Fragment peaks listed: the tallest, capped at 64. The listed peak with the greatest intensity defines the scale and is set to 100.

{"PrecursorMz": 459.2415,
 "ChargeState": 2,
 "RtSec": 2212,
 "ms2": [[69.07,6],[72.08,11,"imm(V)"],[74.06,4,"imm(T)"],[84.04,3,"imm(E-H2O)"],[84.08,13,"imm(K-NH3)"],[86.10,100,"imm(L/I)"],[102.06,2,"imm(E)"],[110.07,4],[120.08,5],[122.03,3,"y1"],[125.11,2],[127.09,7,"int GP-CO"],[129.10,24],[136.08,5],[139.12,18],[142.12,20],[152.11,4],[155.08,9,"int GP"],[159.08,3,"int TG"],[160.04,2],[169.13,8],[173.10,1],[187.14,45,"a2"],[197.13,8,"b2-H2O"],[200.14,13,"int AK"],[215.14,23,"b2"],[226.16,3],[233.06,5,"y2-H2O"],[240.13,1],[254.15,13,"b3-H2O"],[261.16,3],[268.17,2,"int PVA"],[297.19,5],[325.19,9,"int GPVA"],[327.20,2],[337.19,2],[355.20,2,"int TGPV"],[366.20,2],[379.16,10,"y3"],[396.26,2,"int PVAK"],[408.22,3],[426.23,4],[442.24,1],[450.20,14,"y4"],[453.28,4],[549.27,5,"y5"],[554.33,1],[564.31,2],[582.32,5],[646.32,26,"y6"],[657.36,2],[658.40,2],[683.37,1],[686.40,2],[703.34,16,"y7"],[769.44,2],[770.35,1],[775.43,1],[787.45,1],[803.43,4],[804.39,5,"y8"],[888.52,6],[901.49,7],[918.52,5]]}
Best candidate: ITGPVAKEC
Chance of being right: 99%
Mass error: -0.4 ppm | Bond coverage: 7 of 8 | From protein: Large ribosomal subunit protein uL14 (RPL23, P62829) | Location: 117-125 | Species: Homo sapiens | Measured neutral mass: 916.468 Da | Order not shown by the fragments: K7-E8

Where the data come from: The study's record names Homo sapiens and Human immunodeficiency virus 1. Recorded for this sample: strain: CD4.221-C*12:02; material: B lymphoblastoid cells; treatment: HIV-1 NL4-3 PolV472A infection; genotype: virus Pol V472A mutant; time: 3 days post infection; extract: HLA class I peptides (W6/32 immunoprecipitation); fraction: even fraction pool. No protease digestion was performed before the peptides were measured. Acquired on Q Exactive HF.